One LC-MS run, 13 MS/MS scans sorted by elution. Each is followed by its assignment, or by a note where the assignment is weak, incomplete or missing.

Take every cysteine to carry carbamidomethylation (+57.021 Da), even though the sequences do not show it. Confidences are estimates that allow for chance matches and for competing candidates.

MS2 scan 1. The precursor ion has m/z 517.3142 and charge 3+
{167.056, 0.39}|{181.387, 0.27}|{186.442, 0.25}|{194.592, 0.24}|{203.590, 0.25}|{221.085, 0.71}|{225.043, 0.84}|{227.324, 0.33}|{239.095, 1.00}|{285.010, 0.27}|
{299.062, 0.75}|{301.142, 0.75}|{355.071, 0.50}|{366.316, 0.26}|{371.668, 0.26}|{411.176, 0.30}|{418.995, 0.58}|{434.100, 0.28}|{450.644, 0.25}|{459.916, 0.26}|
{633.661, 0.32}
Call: unassigned

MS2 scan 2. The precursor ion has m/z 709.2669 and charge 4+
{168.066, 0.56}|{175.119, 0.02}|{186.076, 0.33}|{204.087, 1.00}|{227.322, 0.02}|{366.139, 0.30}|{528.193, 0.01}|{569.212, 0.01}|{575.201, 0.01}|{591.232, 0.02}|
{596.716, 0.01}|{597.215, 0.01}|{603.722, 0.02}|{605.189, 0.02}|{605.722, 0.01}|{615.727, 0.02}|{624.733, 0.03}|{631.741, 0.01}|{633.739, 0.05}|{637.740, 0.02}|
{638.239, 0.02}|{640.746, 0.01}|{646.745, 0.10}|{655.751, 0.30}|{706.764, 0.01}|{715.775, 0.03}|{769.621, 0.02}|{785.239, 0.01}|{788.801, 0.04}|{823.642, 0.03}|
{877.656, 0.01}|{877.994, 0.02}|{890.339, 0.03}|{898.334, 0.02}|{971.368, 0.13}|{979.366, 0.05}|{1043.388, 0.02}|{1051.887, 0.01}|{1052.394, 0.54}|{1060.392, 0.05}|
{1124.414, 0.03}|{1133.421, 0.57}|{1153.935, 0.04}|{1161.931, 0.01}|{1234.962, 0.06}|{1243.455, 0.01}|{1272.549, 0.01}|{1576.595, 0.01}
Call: not identified

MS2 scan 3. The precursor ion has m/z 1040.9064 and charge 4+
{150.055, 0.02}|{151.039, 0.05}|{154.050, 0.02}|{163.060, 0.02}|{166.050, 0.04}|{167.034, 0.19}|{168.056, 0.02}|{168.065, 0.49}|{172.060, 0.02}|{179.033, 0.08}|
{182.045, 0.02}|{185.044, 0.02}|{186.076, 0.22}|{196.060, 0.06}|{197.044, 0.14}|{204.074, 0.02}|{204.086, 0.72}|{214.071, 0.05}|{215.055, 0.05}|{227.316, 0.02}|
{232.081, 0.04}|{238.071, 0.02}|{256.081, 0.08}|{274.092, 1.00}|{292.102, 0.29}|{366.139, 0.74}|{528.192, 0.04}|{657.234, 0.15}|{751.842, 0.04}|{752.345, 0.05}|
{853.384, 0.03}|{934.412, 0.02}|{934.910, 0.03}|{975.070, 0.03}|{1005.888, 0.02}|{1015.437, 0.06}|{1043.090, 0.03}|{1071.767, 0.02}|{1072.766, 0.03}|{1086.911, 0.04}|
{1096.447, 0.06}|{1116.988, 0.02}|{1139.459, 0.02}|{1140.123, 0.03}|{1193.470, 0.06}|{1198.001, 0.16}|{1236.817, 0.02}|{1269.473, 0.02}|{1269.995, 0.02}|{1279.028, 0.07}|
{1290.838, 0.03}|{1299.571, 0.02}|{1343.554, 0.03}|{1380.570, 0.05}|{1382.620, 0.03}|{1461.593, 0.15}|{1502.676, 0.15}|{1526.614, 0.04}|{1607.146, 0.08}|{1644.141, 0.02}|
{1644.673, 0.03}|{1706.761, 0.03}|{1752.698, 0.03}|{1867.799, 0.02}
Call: unknown

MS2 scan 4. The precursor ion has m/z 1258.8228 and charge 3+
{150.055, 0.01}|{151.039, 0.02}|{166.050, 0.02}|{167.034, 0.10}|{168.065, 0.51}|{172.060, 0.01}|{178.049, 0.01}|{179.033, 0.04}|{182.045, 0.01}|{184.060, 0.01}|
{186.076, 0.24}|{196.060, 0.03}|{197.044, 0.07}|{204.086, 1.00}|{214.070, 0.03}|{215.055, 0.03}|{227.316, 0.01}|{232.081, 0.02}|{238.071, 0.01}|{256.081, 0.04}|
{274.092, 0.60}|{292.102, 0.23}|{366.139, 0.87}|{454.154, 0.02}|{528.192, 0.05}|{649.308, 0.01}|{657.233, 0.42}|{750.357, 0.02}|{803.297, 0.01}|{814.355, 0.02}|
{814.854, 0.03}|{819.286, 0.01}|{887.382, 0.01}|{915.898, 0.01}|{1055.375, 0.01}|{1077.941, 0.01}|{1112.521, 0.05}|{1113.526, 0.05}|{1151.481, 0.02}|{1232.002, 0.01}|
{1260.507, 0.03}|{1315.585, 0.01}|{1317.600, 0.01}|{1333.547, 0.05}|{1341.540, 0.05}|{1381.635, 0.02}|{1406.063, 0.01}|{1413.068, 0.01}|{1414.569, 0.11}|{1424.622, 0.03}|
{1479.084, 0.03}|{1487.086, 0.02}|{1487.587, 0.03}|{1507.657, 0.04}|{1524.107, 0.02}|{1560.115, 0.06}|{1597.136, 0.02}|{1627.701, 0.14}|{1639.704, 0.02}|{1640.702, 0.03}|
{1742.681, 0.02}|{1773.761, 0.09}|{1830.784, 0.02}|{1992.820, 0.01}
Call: unassigned

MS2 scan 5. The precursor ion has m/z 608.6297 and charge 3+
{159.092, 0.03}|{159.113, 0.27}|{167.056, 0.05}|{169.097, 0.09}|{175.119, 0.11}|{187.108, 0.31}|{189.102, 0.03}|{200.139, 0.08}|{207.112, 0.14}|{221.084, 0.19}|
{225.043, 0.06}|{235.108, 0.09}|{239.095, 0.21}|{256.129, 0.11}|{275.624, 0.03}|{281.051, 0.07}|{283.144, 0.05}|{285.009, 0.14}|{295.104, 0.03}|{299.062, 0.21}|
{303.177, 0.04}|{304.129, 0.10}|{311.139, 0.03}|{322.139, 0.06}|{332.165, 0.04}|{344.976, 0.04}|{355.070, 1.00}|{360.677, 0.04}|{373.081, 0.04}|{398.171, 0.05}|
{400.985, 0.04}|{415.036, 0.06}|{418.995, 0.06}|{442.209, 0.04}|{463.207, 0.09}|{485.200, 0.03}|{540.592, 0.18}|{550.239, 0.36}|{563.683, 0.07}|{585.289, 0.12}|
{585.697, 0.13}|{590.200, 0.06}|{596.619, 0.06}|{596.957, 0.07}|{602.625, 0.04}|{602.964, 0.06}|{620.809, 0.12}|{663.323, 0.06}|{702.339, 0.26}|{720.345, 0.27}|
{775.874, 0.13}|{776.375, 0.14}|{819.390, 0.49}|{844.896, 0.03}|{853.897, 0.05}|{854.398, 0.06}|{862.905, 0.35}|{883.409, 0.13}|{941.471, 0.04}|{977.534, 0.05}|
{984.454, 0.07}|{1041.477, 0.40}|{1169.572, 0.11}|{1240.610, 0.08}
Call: VSSFYAKGTYGLSCQR [almost certain, 99%]
Modified residues: only the fixed ones; Share of listed intensity explained: 64%; Bond coverage: 15 of 15
Assigned peaks: {"175.12": "y1 +R", "303.18": "y2 +Q", "463.21": "y3 +C", "550.24": "y4 +S", "275.62": "y4++", "663.32": "y5 +L", "332.17": "y5++", "720.35": "y6 +G", "360.68": "y6++", "883.41": "y7 +Y", "442.21": "y7++", "984.45": "y8 +T", "1041.48": "y9 +G", "1169.57": "y10 +K", "585.29": "y10++", "1240.61": "y11 +A", "620.81": "y11++", "702.34": "y12++ +Y", "775.87": "y13++ +F", "819.39": "y14++ +S", "862.91": "y15++ +S", "187.11": "b2 +VS", "941.47": "b9", "853.90": "y15-H2O++", "854.40": "y15-NH3++", "169.10": "b2-H2O", "256.13": "b3-H2O", "159.11": "a2", "602.63": "parent-H2O+++", "200.14": "internal AK", "207.11": "internal SF-CO", "235.11": "internal SF", "283.14": "internal FY-CO", "304.13": "internal SSF-H2O", "311.14": "internal FY", "322.14": "internal SSF", "398.17": "internal SFY", "485.20": "internal SSFY", "602.96": "parent-H2O+++ isotope", "776.38": "y13++ isotope"}

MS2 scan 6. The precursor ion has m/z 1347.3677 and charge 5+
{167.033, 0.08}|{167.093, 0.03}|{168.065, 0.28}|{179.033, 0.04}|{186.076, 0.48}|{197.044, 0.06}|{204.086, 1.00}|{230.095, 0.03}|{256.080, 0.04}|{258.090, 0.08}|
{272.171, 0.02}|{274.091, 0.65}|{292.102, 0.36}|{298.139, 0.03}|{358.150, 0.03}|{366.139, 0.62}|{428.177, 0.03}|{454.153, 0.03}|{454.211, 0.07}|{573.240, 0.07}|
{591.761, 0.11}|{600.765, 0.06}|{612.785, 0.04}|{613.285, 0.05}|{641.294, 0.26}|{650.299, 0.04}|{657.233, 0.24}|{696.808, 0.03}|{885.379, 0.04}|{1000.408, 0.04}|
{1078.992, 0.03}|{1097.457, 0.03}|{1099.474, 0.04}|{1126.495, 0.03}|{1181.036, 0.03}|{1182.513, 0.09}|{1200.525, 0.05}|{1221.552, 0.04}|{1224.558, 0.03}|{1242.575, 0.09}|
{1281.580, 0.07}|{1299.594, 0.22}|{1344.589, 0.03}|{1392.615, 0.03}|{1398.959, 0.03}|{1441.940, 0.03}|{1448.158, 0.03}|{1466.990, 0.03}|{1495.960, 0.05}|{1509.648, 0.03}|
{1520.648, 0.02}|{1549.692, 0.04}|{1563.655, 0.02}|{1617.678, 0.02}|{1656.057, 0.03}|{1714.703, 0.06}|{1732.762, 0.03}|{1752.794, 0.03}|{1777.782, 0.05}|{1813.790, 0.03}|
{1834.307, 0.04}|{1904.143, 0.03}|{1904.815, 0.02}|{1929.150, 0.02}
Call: no confident match

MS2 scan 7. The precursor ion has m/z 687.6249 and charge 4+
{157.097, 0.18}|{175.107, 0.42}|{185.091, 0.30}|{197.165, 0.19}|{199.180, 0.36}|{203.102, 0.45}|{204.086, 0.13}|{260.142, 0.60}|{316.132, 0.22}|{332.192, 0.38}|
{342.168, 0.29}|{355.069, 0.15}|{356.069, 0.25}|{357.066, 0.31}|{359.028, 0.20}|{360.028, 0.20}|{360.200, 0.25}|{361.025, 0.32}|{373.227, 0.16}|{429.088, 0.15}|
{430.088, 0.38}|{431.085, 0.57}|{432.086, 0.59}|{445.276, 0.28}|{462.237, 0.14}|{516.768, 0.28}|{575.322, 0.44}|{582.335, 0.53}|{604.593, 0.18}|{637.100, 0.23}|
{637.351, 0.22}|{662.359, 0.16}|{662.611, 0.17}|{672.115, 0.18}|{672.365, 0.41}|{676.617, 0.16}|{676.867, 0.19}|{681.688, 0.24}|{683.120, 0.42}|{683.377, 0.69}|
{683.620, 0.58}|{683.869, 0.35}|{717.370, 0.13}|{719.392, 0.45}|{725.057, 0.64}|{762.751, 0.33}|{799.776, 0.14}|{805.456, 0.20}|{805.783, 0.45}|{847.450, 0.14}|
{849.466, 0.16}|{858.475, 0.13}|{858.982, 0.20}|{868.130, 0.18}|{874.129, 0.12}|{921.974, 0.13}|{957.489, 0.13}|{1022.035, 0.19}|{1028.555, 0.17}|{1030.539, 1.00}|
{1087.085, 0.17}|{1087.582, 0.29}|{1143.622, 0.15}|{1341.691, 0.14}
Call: TTMKIIPFNRLTIGEGQQHHLGGAK [highly likely, 90%]
Modified residues: none; Share of listed intensity explained: 60%; Bond coverage: 12 of 24
Assigned peaks: {"332.19": "y4", "445.28": "y5 +L", "582.34": "y6 +H", "719.39": "y7 +H", "360.20": "y7++", "847.45": "y8 +Q", "516.77": "y10++ +GQ", "1030.54": "y19++", "1087.09": "y20++ +I", "725.06": "y20+++", "1143.62": "y21++ +I", "762.75": "y21+++", "805.46": "y22+++ +K", "637.10": "y23++++ +M", "662.36": "y24++++ +T", "203.10": "b2 +TT", "462.24": "b4 +MK", "575.32": "b5 +I", "858.48": "b15++", "1022.04": "y19-NH3++", "185.09": "b2-H2O", "316.13": "b3-H2O", "1028.56": "b9-H2O", "849.47": "b15-H2O++", "175.11": "a2", "683.12": "parent-H2O++++", "260.14": "internal MK", "373.23": "internal MKI", "637.35": "y23++++ isotope", "662.61": "y24++++ isotope", "683.38": "parent-H2O++++ isotope", "805.78": "y22+++ isotope", "858.98": "b15++ isotope", "1087.58": "y20++ isotope"}

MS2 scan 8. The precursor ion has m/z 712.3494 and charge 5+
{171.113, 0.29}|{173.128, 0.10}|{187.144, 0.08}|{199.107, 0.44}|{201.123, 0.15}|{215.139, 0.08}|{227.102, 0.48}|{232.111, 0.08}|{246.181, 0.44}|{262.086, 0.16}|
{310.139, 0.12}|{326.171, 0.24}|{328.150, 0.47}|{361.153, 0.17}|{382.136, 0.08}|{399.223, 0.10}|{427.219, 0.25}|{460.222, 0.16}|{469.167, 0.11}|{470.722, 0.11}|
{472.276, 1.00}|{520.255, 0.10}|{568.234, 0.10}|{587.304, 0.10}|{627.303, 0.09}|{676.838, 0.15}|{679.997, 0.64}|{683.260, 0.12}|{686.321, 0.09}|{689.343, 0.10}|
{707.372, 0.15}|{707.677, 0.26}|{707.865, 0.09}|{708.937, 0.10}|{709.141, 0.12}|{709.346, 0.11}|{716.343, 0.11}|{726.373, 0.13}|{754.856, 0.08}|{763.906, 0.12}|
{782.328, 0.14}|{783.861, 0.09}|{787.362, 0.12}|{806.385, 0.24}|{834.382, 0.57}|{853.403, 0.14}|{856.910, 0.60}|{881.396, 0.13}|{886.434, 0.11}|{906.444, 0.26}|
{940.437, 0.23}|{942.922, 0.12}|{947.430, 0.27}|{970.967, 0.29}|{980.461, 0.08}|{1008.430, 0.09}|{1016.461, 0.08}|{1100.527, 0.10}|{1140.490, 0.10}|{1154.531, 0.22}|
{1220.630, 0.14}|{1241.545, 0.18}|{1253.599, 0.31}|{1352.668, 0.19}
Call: no peptide assigned

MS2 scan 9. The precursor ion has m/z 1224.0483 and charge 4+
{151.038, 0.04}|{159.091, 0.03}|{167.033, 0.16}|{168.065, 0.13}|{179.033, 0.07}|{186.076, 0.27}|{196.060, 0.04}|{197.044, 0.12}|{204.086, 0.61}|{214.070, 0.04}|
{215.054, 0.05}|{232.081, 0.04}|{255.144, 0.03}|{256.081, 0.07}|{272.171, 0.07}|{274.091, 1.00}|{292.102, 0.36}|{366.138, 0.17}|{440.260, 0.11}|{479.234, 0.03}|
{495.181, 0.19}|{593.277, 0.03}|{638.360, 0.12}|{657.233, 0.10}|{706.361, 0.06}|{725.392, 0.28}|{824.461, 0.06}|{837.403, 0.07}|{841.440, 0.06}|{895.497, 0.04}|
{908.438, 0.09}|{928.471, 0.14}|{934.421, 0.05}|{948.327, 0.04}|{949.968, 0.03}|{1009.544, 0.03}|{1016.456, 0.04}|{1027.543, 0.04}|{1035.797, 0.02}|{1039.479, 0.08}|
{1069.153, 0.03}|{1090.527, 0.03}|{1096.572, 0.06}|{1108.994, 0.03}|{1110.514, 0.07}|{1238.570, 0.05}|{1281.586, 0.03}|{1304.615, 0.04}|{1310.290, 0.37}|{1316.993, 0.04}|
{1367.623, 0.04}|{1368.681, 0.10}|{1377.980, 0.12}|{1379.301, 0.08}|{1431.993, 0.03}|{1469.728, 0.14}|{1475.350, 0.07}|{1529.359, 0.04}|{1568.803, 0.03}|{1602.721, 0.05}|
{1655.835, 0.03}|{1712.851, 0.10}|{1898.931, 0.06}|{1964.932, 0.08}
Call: no reliable match

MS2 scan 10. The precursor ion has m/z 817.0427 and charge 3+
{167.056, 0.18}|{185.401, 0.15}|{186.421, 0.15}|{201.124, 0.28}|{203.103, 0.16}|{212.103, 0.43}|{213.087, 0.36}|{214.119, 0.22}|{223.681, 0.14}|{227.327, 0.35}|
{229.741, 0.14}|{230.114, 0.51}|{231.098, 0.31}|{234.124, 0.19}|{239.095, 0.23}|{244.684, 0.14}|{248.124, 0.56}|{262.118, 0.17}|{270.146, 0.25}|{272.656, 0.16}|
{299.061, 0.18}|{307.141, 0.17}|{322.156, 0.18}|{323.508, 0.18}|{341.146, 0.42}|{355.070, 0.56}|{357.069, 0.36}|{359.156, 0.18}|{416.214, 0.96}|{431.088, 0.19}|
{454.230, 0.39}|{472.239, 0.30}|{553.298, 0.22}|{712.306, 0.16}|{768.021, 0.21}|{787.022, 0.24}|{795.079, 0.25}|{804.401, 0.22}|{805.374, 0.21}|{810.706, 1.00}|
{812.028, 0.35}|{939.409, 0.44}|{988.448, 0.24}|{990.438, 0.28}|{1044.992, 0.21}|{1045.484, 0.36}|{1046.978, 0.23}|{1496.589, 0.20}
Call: none found

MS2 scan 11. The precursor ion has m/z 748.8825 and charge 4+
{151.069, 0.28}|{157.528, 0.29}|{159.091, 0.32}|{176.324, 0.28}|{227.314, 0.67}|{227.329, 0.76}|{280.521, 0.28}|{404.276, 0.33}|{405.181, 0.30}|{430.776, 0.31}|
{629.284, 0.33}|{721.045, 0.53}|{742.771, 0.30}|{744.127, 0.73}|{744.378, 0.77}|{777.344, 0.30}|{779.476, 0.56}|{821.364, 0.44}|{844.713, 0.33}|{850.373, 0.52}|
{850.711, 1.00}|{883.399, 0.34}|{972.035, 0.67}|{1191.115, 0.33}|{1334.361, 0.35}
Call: no peptide assigned

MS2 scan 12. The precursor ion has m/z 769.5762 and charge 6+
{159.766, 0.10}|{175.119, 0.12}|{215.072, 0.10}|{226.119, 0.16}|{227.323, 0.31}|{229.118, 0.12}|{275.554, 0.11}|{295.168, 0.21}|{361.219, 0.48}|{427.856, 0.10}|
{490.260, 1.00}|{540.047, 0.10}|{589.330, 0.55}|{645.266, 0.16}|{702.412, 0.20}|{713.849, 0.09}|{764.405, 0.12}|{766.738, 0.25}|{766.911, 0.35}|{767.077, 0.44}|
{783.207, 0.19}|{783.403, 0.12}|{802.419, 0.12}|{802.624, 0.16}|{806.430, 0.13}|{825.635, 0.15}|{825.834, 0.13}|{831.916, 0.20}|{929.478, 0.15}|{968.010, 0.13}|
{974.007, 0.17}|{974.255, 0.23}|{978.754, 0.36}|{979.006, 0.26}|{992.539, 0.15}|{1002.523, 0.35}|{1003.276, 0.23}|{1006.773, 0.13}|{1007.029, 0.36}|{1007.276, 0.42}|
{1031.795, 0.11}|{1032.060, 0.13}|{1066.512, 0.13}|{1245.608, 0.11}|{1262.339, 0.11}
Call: no reliable match

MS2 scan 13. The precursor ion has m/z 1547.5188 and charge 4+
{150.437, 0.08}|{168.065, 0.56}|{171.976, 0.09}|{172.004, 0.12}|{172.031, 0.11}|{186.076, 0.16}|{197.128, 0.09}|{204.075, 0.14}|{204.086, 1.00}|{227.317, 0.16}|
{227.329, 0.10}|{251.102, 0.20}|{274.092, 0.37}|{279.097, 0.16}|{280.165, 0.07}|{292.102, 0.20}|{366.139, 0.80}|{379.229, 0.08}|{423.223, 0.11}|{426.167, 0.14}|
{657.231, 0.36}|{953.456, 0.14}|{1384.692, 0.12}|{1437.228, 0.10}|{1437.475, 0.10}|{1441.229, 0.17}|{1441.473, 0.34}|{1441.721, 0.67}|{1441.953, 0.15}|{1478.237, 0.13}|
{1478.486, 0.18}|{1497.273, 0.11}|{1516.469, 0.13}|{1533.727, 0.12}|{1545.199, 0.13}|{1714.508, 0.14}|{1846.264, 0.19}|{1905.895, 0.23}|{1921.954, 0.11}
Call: unassigned

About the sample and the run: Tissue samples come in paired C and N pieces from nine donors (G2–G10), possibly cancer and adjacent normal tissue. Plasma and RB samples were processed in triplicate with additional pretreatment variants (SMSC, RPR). Recorded for this sample: material: plasma. Enzymatic digestion was performed using trypsin. Acquired with HCD fragmentation.